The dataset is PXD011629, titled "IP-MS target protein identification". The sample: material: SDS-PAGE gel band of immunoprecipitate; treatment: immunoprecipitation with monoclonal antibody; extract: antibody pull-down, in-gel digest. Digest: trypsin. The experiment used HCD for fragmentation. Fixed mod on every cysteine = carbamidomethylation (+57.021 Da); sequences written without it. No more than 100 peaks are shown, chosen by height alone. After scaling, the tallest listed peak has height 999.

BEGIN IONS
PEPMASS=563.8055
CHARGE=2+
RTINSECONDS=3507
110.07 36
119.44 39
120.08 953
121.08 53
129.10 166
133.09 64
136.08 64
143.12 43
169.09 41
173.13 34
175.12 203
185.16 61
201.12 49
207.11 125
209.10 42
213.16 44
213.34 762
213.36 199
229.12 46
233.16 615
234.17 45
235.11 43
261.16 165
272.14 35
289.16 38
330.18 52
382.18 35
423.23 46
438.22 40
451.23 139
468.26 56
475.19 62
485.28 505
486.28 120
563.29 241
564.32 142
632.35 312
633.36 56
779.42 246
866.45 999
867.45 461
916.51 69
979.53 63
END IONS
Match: FLSFFPVNR
Confidence: 99%
Mods: none; Chemical formula: C56H79N13O12; Calculated monoisotopic mass: 1125.5971 Da; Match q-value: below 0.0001; Residues whose order the peaks leave open: P6-V7
Fragment assignments: 866.45 -> y(7) | 120.08 -> immonium F | 233.16 -> a(2) | 485.28 -> y(4) | 867.45 -> y(7) isotope | 632.35 -> y(5) | 779.42 -> y(6) | 175.12 -> y(1) | 261.16 -> b(2) | 207.11 -> int. SF-CO | 486.28 -> y(4) isotope | 979.53 -> y(8) | 633.36 -> y(5) isotope | 468.26 -> y(4)-NH3 | 121.08 -> immonium F isotope | 330.18 -> b(3)-H2O | 201.12 -> int. LS | 234.17 -> a(2) isotope | 235.11 -> int. SF | 289.16 -> y(2) | 382.18 -> int. SFF | 272.14 -> y(2)-NH3 | 173.13 -> int. LS-CO